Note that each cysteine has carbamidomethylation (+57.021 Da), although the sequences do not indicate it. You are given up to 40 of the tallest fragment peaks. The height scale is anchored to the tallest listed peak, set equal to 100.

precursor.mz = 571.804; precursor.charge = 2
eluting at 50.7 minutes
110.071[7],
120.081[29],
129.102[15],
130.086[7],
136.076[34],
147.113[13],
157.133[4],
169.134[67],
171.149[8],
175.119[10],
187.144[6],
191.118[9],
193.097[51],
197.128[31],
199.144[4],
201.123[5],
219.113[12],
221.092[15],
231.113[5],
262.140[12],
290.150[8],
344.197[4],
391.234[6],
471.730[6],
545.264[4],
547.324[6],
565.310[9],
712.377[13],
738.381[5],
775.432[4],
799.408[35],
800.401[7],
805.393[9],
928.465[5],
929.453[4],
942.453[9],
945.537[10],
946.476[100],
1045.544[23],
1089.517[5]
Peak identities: 175.119 -> y1+ +R, 565.310 -> y4+ +YLN, 712.377 -> y5+ +F, 799.408 -> y6+ +S, 946.476 -> y7+ +F, 1045.544 -> y8+ +V, 197.128 -> b2+ +PV, 344.197 -> b3+ +F, 928.465 -> y7-H2O+, 929.453 -> y7-NH3+, 169.134 -> a2+, 120.081 -> Imm-F, 136.076 -> Imm-Y
Call: PVFSFYLNR (confidence 0.99)
Calculated mass: 1141.5920 Da; Cleavages seen: 6 of 8; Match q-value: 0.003; Observed mass: 1141.593 Da; Residues whose order the peaks leave open: Y6-N8

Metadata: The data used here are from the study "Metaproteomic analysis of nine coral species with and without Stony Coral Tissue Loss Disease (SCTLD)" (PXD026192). Sample details: organism: Dichocoenia stokesii; material: coral nubbin (tissue with skeleton). For digestion, trypsin was used. The experiment used Orbitrap Fusion Lumos as its mass spectrometer.